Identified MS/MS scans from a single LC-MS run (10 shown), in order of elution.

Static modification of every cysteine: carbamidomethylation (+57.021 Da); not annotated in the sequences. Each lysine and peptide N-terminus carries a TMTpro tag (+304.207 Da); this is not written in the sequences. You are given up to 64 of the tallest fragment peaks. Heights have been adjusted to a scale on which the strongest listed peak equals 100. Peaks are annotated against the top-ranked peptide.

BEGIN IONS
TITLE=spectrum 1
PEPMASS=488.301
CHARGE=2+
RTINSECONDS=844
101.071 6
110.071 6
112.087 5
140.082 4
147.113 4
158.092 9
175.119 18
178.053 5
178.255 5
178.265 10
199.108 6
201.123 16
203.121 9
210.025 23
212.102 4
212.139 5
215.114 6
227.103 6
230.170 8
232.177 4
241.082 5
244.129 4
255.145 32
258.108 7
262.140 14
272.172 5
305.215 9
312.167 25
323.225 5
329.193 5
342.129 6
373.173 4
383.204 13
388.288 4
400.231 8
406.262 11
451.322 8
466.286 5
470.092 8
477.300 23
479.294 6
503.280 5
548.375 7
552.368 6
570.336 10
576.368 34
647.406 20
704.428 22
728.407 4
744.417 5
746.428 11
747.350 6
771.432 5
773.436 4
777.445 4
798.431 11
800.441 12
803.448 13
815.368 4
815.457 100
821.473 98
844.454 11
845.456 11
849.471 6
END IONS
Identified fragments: b3 576.368 | y2-NH3 255.145 | y3-NH3 312.167 | b2 477.300 | b5 704.428 | b4 647.406 | y1 175.119 | y4-NH3 383.204 | b1 406.262 | y6 570.336 | intact tag 305.215 | y1-NH3 158.092 | y4 400.231 | a3 548.375 | prec-H2O++ 479.294 | y3 329.193 | imm. R-NH3 112.087 | y2 272.172
Suggested sequence: TAVAGPR
Estimated probability: 0.99
Next best: n/a

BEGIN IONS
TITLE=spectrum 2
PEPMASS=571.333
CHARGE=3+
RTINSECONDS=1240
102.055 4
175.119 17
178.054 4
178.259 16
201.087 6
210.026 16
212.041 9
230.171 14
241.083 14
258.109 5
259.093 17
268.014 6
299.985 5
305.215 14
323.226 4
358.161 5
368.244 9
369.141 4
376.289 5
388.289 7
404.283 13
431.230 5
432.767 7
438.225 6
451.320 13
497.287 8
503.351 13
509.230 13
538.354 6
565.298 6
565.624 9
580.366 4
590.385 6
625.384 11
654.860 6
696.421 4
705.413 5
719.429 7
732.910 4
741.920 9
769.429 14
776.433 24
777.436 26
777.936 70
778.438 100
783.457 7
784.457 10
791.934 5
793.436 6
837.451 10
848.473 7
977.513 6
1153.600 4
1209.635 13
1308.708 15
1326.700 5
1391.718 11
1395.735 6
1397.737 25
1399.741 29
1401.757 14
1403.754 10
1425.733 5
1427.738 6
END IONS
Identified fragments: y1 175.119 | y8 1308.708 | intact tag 305.215 | y7 1209.635 | b1 404.283 | b2 503.351 | y3++ 368.244 | y5++ 497.287 | b4 719.429 | b5 848.473 | y4++ 432.767 | y8++ 654.860 | b3 590.385 | b6 977.513 | b7++ 705.413 | a1 376.289 | imm. E 102.055
Suggested sequence: VVSEEEKQR
Estimated probability: 0.99
Next best: n/a

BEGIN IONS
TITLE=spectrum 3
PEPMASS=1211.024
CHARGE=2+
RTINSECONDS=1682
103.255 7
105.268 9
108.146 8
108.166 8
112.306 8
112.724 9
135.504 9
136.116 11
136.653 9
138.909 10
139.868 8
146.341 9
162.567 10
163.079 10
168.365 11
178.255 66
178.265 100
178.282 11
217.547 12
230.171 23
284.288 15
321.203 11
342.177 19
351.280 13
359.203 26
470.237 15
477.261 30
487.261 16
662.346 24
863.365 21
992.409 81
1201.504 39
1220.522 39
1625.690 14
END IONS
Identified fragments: y8 992.409 | y10 1220.522 | b8 1201.504 | b2 477.261 | y3 359.203 | b4 662.346 | y7 863.365 | y3-NH3 342.177 | y4 487.261 | y4-NH3 470.237
Suggested sequence: GDGQTCYDIDECSEQPSR
Estimated probability: 0.90
Next best: n/a

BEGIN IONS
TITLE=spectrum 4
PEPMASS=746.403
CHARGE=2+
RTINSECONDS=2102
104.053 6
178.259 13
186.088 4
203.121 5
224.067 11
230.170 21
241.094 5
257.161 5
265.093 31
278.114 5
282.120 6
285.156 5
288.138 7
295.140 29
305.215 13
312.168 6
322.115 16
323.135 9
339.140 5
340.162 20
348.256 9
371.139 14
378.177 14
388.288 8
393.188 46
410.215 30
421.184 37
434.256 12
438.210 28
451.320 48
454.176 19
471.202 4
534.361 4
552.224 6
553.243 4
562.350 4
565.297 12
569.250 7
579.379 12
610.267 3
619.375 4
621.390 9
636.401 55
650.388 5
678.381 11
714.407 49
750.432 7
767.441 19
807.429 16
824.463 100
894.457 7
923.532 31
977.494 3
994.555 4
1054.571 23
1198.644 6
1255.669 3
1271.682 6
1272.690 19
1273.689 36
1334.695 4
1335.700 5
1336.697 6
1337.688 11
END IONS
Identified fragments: prec-CH4SO++ 714.407 | y1 451.320 | b4 807.429 | intact tag 305.215 | b1 434.256 | b2 565.297 | b3 678.381 | y3-CH4SO 621.390 | y4-CH4SO 750.432 | b5 894.457 | imm. M 104.053 | a3 650.388 | y6-CH4SO 994.555 | y2-CH4SO 534.361 | b6-CH4SO 977.494
Suggested sequence: EMIESM(+15.99)K
Estimated probability: 0.90
Next best: n/a

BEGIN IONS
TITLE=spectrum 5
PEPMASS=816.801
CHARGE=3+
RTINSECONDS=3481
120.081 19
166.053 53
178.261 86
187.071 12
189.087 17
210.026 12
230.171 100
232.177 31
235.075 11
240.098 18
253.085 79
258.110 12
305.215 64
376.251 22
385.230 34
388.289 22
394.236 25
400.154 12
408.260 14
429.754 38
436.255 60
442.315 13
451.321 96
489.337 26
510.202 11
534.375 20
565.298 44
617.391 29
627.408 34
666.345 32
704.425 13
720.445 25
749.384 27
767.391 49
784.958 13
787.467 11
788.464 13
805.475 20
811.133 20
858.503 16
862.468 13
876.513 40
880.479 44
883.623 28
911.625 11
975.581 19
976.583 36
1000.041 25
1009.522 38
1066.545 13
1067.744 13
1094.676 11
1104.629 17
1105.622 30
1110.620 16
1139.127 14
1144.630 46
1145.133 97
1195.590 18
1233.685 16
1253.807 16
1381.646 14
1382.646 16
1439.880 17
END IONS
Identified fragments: y1 451.321 | intact tag 305.215 | b1 436.255 | b4 767.391 | b5 880.479 | b2 565.298 | b6 1009.522 | y6++ 627.408 | b3 666.345 | y2 883.623 | b4-H2O 749.384 | y8++ 720.445 | prec-NH3+++ 811.133 | y4++ 534.375 | int GEA-H2O 240.098 | b8 1195.590 | y8 1439.880 | b10 iso1 1382.646 | y6 1253.807 | a1 408.260 | b10 1381.646 | y2++ 442.315 | y9++ 784.958 | b7 1066.545 | b5-H2O 862.468 | y4 1067.744 | int GEA 258.110
Suggested sequence: METTIEGEGEALKK
Estimated probability: 0.99
Next best: n/a

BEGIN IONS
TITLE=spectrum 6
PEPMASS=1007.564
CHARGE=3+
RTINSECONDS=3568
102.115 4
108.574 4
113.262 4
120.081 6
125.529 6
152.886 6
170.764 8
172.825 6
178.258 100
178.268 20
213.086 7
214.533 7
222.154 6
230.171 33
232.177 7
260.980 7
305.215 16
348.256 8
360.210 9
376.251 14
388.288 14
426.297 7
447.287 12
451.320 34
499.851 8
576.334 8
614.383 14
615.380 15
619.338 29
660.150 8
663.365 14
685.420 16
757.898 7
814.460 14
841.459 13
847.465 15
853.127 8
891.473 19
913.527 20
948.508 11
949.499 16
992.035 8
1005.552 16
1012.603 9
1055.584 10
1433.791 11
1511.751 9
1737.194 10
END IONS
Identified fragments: y1 451.320 | y5 913.527 | b6 891.473 | intact tag 305.215 | y3 685.420 | b1 376.251 | b4 663.365 | y2 614.383 | y4 814.460 | b2 447.287 | b12++ 948.508 | y6 1012.603 | a1 348.256 | b3 576.334
Suggested sequence: AAESIDQKNDSQLVVEAYK
Estimated probability: 0.99
Next best: n/a

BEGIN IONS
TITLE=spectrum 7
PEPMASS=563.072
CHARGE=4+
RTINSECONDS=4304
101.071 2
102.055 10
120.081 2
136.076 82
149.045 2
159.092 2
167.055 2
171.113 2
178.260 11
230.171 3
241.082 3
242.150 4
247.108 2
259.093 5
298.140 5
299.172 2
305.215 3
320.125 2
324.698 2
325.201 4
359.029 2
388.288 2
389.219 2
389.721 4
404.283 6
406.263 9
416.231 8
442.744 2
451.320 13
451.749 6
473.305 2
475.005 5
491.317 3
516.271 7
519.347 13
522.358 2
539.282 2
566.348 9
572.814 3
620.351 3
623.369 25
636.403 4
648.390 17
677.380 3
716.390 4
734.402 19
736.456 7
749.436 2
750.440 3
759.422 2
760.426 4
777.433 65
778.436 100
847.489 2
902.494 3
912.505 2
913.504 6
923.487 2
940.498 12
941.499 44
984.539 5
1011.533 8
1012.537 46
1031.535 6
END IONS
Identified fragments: y13-NH3++ 778.436 | y3 623.369 | b5 734.402 | y1 451.320 | imm. E 102.055 | y2 566.348 | y4 736.456 | b1 404.283 | b8 1031.535 | int PAE 298.140 | int IAG 242.150 | b5-H2O 716.390 | b4 677.380 | b7 902.494 | b2 491.317 | intact tag 305.215 | imm. Q 101.071 | y5-NH3 847.489 | y12-H2O++ 749.436 | int PAEIAG 539.282 | int GLQ 299.172 | b2-H2O 473.305
Suggested sequence: VSEGGPAEIAGLQIGDK
Estimated probability: 0.99
Next best: n/a

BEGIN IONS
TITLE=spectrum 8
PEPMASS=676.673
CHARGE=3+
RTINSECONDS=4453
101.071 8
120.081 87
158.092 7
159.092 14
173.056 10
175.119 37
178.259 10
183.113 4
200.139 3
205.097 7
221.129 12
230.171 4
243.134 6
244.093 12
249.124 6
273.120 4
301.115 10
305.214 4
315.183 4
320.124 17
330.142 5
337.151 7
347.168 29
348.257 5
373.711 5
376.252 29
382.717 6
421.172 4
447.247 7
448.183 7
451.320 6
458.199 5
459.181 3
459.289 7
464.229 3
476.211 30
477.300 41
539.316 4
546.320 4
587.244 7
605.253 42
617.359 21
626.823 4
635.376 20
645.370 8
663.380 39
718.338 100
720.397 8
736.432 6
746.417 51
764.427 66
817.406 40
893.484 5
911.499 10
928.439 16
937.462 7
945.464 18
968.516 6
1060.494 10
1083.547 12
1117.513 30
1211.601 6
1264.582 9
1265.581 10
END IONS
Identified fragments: y6 718.338 | imm. F 120.081 | b4 764.427 | b4-H2O 746.417 | y5 605.253 | b2 477.300 | y7 817.406 | b3 663.380 | y1 175.119 | y4 476.211 | y10 1117.513 | b1 376.252 | y3 347.168 | y8 945.464 | int FGD 320.124 | y8-NH3 928.439 | imm. W 159.092 | b7 1083.547 | int TF-CO 221.129 | int DQ 244.093 | int GD 173.056 | b5 911.499 | y9 1060.494 | y11 iso1 1265.581 | int GDQ 301.115 | y11 1264.582 | b3-H2O 645.370 | imm. Q 101.071 | int FG 205.097 | b2-H2O 459.289 | y5-H2O 587.244 | int FGDQ 448.183 | y1-NH3 158.092 | int TF 249.124 | b6 968.516 | a4 736.432 | int LE 243.134 | b8 1211.601 | b5-H2O 893.484 | y4-H2O 458.199 | y3-NH3 330.142 | a1 348.257 | int TFGD 421.172 | intact tag 305.214 | y2-NH3 273.120 | y8-H2O++ 464.229 | y4-NH3 459.181
Suggested sequence: ATWTFGDQVLEEGDR
Estimated probability: 0.99
Next best: n/a

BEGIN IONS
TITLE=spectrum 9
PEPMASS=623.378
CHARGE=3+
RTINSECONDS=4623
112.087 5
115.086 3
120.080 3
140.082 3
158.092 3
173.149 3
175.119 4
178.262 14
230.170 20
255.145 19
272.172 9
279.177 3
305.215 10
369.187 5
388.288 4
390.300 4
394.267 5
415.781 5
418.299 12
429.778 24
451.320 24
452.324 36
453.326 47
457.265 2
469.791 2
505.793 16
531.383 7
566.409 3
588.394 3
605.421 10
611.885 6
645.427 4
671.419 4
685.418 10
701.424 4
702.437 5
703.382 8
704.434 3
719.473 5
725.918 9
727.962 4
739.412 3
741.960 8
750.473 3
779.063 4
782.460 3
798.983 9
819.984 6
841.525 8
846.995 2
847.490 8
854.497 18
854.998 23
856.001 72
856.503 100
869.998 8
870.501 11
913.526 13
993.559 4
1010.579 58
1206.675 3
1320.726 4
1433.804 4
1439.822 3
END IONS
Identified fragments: y9 1010.579 | b5++ 429.778 | y2-NH3 255.145 | y9++ 505.793 | y8 913.526 | b1 418.299 | intact tag 305.215 | b10++ 685.418 | b12++ 798.983 | y2 272.172 | y13++ 725.918 | b11++ 741.960 | b5-NH3 841.525 | y6 703.382 | b2 531.383 | b9++ 611.885 | y3-NH3 369.187 | imm. R-NH3 112.087 | y9-NH3 993.559 | y12-NH3 1320.726 | y13-NH3 1433.804 | b3 645.427 | y1 175.119 | a1 390.300 | y11-NH3 1206.675 | imm. F 120.080 | y1-NH3 158.092 | y8++ 457.265 | b6-NH3++ 469.791
Suggested sequence: ILNGRPPLGFLNPR
Estimated probability: 0.99
Next best: n/a

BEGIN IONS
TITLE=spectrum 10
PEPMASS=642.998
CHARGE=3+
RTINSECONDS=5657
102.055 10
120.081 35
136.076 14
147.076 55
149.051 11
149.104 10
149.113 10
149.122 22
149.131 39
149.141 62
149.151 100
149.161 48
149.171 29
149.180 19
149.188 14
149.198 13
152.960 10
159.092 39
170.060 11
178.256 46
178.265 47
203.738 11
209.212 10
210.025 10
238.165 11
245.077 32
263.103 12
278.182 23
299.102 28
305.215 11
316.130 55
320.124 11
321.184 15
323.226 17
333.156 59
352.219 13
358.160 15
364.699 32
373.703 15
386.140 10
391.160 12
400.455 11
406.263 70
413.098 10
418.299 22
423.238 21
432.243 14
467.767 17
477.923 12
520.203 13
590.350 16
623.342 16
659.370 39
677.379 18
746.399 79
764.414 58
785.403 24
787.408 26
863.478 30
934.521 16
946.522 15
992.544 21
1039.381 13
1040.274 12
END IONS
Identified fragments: b5-H2O 746.399 | b1 406.263 | y2 333.156 | b5 764.414 | y2-NH3 316.130 | y1 147.076 | b4-H2O 659.370 | imm. W 159.092 | imm. F 120.081 | b6 863.478 | b4 677.379 | b3 590.350 | b7 934.521 | int DEL 358.160 | int AGFD 391.160 | intact tag 305.215 | int GFD 320.124 | imm. E 102.055
Suggested sequence: TPSSSVAGFDELVWQ
Estimated probability: 0.99
Next best: n/a

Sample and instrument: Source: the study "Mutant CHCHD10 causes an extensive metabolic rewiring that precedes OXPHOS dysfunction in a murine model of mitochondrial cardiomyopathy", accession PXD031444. The sample was taken from Mus musculus. Sample details: material: heart. Protease used: trypsin. Peptides were fragmented with HCD and the spectra were recorded on Orbitrap Fusion Lumos.